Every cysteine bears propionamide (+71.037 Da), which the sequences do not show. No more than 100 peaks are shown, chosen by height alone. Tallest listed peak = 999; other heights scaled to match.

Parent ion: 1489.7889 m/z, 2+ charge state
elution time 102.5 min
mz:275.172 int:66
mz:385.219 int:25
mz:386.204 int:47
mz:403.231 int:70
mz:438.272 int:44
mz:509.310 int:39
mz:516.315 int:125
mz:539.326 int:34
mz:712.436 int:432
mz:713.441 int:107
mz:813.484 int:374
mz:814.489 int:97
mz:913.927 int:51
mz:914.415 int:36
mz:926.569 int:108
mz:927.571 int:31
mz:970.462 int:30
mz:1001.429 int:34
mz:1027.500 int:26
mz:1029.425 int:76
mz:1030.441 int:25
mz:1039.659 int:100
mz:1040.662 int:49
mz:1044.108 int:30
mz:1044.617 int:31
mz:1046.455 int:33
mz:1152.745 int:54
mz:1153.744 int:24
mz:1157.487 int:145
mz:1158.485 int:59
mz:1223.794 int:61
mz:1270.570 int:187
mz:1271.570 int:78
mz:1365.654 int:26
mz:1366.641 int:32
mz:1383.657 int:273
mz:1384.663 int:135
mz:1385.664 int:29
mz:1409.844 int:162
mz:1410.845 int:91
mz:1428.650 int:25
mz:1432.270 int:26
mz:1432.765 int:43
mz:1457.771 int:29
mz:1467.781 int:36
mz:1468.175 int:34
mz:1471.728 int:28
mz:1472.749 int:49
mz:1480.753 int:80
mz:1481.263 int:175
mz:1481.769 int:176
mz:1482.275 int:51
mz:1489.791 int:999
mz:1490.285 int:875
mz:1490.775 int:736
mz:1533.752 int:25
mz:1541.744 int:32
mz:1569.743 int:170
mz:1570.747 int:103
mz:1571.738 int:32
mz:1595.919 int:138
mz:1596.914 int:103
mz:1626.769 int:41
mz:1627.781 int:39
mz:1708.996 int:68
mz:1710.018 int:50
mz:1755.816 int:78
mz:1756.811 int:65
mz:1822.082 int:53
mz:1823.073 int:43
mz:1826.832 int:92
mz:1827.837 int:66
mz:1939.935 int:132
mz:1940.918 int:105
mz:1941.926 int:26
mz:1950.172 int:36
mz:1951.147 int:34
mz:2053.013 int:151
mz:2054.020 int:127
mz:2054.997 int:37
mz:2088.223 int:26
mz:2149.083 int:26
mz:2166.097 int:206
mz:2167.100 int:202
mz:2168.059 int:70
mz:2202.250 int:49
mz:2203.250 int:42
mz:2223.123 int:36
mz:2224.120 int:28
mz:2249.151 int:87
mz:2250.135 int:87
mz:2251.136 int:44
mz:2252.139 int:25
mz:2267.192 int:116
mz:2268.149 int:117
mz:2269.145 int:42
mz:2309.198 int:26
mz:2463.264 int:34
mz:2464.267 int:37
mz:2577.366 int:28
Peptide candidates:
#1 DSSTWTVDHQLLWGEALLITPVLQAGK (firm, 99%)
Mods: none
Theoretical neutral mass: 2977.5549 Da
Backbone bonds with an ion: 18 of 26
Protein match: Lysosomal alpha-glucosidase (GAA, P10253)
Peak annotations: 275.172 y3, 385.219 y4-H2O, 386.204 y4-NH3, 403.231 y4, 438.272 internal PVLQ, 509.310 internal PVLQA, 516.315 y5, 712.436 y7, 713.441 y7 isotope, 813.484 y8, 814.489 y8 isotope, 913.927 b16++, 926.569 y9, 927.571 y9 isotope, 970.462 b17++, 1001.429 a9, 1029.425 b9, 1039.659 y10, 1040.662 y10 isotope, 1044.108 y19++, 1044.617 y19++ isotope, 1152.745 y11, 1153.744 y11 isotope, 1157.487 b10, 1158.485 b10 isotope, 1223.794 y12, 1270.570 b11, 1271.570 b11 isotope, 1365.654 b12-H2O, 1366.641 b12-NH3, 1383.657 b12, 1384.663 b12 isotope, 1385.664 b12 2nd isotope, 1409.844 y14, 1410.845 y14 isotope, 1432.270 y26++, 1432.765 y26++ isotope, 1480.753 parent-H2O++, 1481.263 parent-NH3++, 1481.769 parent-NH3++ isotope, 1482.275 parent-NH3++ 2nd isotope, 1489.791 parent++, 1490.285 parent++ isotope, 1490.775 parent++ 2nd isotope, 1541.744 a13, 1569.743 b13, 1570.747 b13 isotope, 1571.738 b13 2nd isotope, 1595.919 y15, 1596.914 y15 isotope, 1626.769 b14, 1627.781 b14 isotope, 1708.996 y16, 1755.816 b15, 1756.811 b15 isotope, 1822.082 y17, 1823.073 y17 isotope, 1826.832 b16, 1827.837 b16 isotope, 1939.935 b17, 1950.172 y18, 2053.013 b18, 2054.020 b18 isotope, 2149.083 b19-NH3, 2166.097 b19, 2167.100 b19 isotope, 2202.250 y20, 2203.250 y20 isotope, 2249.151 b20-H2O, 2250.135 b20-H2O isotope, 2251.136 b20-H2O 2nd isotope, 2252.139 b20-H2O 3rd isotope, 2463.264 b22, 2464.267 b22 isotope

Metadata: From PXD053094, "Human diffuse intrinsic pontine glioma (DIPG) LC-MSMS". The sample under study is from Homo sapiens. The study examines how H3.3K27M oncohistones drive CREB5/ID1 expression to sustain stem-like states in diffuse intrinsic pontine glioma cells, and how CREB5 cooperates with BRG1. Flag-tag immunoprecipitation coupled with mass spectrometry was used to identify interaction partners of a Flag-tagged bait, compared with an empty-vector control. Conditions of this sample: material: anti-Flag immunoprecipitate from whole-cell lysate; extract: Flag affinity pull-down, SDS-PAGE gel bands. The enzyme used for digestion was trypsin. Acquisition details: instrument Q Exactive HF, fragmentation HCD.